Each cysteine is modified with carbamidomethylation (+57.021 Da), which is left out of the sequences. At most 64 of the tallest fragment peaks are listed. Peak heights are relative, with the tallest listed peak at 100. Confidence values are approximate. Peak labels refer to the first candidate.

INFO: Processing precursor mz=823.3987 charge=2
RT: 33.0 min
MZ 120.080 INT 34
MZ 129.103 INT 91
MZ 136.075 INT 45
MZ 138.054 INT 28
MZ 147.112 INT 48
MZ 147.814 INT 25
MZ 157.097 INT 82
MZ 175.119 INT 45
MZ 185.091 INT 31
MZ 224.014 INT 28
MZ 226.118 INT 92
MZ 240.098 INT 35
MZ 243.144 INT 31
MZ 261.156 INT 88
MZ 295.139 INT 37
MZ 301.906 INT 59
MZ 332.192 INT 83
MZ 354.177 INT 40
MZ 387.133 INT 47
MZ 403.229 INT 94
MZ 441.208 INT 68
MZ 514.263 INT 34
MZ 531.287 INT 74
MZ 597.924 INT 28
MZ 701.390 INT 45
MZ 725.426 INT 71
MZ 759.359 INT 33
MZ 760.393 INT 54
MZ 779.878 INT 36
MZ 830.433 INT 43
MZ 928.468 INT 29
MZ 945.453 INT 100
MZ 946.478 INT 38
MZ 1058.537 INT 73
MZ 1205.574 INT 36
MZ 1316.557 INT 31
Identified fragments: 147.112 [y1], 261.156 [y2], 332.192 [y3], 403.229 [y4], 531.287 [y5], 701.390 [y7], 830.433 [y8], 945.453 [y9], 1058.537 [y10], 1205.574 [y11], 779.878 [y14^2+], 185.091 [b2], 441.208 [b4], 129.103 [y1-H2O], 243.144 [y2-H2O], 514.263 [y5-NH3], 295.139 [b3-H2O], 157.097 [a2], 226.118 [internal PQ], 354.177 [internal PQQ]
Rank 1: SPQQM[+15.9949]IDEAVQAANK (high)
Formula: C67H112N20O26S
Calculated monoisotopic mass: 1644.7777 Da
Precursor mass error: +3.1 ppm
Matched intensity: 66%
Cleavages seen: 12 of 14

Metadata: The enzyme used for digestion was trypsin. The instrument was Q Exactive, and the fragmentation method was HCD.